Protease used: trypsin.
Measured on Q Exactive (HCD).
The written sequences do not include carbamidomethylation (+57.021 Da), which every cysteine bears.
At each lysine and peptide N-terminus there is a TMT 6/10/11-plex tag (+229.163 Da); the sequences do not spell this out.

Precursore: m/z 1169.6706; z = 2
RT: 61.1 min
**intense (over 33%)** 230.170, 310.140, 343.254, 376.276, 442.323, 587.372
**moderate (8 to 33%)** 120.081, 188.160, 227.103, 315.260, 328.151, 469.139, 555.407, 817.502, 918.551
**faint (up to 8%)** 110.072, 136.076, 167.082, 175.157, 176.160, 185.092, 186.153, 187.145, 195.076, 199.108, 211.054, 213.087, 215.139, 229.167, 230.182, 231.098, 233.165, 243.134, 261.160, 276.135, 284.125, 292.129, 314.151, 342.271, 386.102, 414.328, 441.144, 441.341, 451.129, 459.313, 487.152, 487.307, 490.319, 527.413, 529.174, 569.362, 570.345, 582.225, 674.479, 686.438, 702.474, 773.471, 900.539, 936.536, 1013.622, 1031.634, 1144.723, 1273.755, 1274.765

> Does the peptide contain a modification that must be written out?
The answer is no.

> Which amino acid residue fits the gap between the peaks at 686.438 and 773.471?
The gap amounts to 87.033; the matching residue is serine (S) at residue mass 87.032.

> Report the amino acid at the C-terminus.
K, that is, lysine.

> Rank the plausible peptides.
IVLFDTLLEEYSVPNK 0.99

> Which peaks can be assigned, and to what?
120.08 is immonium F | 136.08 is immonium Y | 187.15 is internal TL-CO | 215.14 is internal TL | 230.17 is whole tag | 233.17 is internal LF-CO | 243.13 is internal LE | 261.16 is internal LF | 315.26 is a1 | 343.25 is b1 | 376.28 is y1 | 414.33 is a2 | 442.32 is b2 | 490.32 is y2 | 527.41 is a3 | 555.41 is b3 | 569.36 is y3-H2O | 570.35 is y3-NH3 | 587.37 is y3 | 674.48 is a4 | 686.44 is y4 | 702.47 is b4 | 773.47 is y5 | 817.50 is b5 | 900.54 is b6-H2O | 918.55 is b6 | 936.54 is y6 | 1013.62 is b7-H2O | 1031.63 is b7 | 1144.72 is b8 | 1273.76 is b9 | 1274.77 is b9 M+1

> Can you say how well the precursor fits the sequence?
With a calculated m/z of 1169.6691, the error comes to +1.2 ppm.